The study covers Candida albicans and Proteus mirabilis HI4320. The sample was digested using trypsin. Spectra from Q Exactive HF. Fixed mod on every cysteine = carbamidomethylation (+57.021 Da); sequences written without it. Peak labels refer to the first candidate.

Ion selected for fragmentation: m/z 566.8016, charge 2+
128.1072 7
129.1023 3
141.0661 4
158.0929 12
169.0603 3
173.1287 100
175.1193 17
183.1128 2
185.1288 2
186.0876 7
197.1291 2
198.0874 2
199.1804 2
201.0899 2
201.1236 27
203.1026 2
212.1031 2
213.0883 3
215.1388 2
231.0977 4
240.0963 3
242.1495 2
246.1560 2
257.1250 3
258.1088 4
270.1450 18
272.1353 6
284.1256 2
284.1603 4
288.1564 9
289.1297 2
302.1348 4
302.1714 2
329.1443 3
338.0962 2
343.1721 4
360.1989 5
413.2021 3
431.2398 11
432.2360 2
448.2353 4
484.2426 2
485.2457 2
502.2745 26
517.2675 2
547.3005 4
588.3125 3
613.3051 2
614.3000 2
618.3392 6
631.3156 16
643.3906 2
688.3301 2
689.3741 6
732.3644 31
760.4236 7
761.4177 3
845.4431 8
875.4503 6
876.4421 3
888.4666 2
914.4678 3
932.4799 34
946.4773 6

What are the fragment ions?
m/z 175.1193: y1
m/z 360.1989: y3
m/z 431.2398: y4
m/z 502.2745: y5
m/z 631.3156: y6
m/z 732.3644: y7
m/z 845.4431: y8
m/z 932.4799: y9
m/z 201.1236: b2
m/z 288.1564: b3
m/z 158.0929: y1-NH3
m/z 272.1353: y2-NH3
m/z 343.1721: y3-NH3
m/z 485.2457: y5-NH3
m/z 613.3051: y6-H2O
m/z 914.4678: y9-H2O
m/z 183.1128: b2-H2O
m/z 270.1450: b3-H2O
m/z 173.1287: a2
m/z 197.1291: internal-LT-H2O
m/z 203.1026: internal-TE-CO
m/z 213.0883: internal-TE-H2O
m/z 215.1388: internal-LT
m/z 231.0977: internal-TE
m/z 284.1256: internal-TEA-H2O
m/z 284.1603: internal-SLT-H2O
m/z 302.1348: internal-TEA
m/z 302.1714: internal-SLT

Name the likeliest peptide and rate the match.
SISLTEAAANR, very high, 99%
Likely interfering peptide: NAADAAAVAAMR, 2+, precursor 566.28. Ions: b2 186.0876, b3 257.1250, y4 448.2353, y5 547.3005, y6 618.3392, y7 689.3741, y10 946.4773